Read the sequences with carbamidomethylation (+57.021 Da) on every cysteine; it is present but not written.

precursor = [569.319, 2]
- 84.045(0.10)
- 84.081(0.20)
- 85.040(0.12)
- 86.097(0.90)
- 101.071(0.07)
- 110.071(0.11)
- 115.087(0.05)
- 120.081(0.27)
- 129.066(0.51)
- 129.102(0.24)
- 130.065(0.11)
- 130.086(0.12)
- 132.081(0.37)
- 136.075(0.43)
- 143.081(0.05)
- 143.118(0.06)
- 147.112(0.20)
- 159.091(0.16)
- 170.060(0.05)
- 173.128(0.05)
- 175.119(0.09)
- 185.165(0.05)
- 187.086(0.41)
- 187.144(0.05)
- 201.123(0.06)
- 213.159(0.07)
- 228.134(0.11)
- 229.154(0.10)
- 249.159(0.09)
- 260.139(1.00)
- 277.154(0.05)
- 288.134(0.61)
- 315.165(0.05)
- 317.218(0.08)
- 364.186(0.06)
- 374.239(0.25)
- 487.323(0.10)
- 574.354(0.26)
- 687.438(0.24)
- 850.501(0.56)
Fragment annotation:
y1+ +K 147.112
y3+ +GI 317.218
y4+ +G 374.239
y5+ +I 487.323
y6+ +S 574.354
y7+ +L 687.438
y8+ +Y 850.501
b2+ +TW 288.134
y1-H2O+ 129.102
y1-NH3+ 130.086
a2+ 260.139
int. LS-CO 173.128
int. LS 201.123
int. IGG 228.134
int. YL-CO 249.159
int. YL 277.154
int. SIGG 315.165
int. YLS 364.186
imm(K-NH3) 84.081
imm(L/I) 86.097
imm(Y) 136.075
imm(W) 159.091
Assignment: TWYLSIGGIK
Reliability: confident
PTMs: none | Formula: C55H84N12O14 | Theoretical neutral mass: 1136.6230 Da | Explained intensity: 69% | Cleavages seen: 7 of 9 | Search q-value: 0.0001

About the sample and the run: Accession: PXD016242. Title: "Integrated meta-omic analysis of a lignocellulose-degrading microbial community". Experimental condition: organism: SEM1b microbial consortium (Ruminiclostridium thermocellum, Coprothermobacter proteolyticus, Methanothermobacter thermautotrophicus and others); material: cells from culture; medium: spruce cellulose medium; time: 18 h. Cleavage enzyme: trypsin. Fragmentation by HCD; spectra measured on Q Exactive.